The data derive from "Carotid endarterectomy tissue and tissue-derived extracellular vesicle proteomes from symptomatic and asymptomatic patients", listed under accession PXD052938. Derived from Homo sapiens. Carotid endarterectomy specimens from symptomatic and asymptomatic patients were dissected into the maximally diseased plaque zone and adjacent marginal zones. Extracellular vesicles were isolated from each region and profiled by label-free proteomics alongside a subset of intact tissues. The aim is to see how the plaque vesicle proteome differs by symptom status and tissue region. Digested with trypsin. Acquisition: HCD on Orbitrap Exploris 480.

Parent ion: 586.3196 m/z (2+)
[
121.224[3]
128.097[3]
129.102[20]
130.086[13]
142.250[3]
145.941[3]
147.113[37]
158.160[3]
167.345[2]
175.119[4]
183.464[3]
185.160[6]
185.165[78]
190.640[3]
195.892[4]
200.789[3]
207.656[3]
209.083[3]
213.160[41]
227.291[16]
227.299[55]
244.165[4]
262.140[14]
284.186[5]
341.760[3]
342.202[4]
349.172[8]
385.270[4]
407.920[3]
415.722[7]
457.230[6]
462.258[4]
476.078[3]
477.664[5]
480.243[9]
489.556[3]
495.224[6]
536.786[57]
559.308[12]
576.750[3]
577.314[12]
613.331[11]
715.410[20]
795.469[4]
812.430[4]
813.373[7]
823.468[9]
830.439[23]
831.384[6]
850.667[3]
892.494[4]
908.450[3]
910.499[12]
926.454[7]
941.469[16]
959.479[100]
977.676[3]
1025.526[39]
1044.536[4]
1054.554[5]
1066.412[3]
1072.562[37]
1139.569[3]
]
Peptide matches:
* VLEDRPLSDK (prob. 0.99)
Chemical formula: C50H86N14O18; Monoisotopic mass: 1170.6245 Da; Intensity explained: 76%; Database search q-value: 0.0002; Source protein: Integrin beta-3 (ITGB3, P05106); Organism: Homo sapiens; Precursor neutral mass: 1170.625 Da; Order not fixed by the main ion series: none
Matched peaks:
[
121.224[3] n/a
128.097[3] n/a
129.102[20] y1-H2O
130.086[13] y1-NH3
142.250[3] n/a
145.941[3] n/a
147.113[37] y1
158.160[3] n/a
167.345[2] n/a
175.119[4] n/a
183.464[3] n/a
185.160[6] n/a
185.165[78] a2
190.640[3] n/a
195.892[4] n/a
200.789[3] n/a
207.656[3] n/a
209.083[3] n/a
213.160[41] b2
227.291[16] n/a
227.299[55] n/a
244.165[4] n/a
262.140[14] y2
284.186[5] n/a
341.760[3] n/a
342.202[4] b3
349.172[8] y3
385.270[4] n/a
407.920[3] n/a
415.722[7] y7(2+)
457.230[6] b4
462.258[4] y4
476.078[3] n/a
477.664[5] n/a
480.243[9] y8(2+)
489.556[3] n/a
495.224[6] n/a
536.786[57] y9(2+)
559.308[12] y5
576.750[3] n/a
577.314[12] parent-H2O(2+)
613.331[11] b5
715.410[20] y6
795.469[4] a7
812.430[4] y7-H2O
813.373[7] n/a
823.468[9] b7
830.439[23] y7
831.384[6] n/a
850.667[3] n/a
892.494[4] b8-H2O
908.450[3] n/a
910.499[12] b8
926.454[7] n/a
941.469[16] y8-H2O
959.479[100] y8
977.676[3] n/a
1025.526[39] b9
1044.536[4] n/a
1054.554[5] y9-H2O
1066.412[3] n/a
1072.562[37] y9
1139.569[3] n/a
]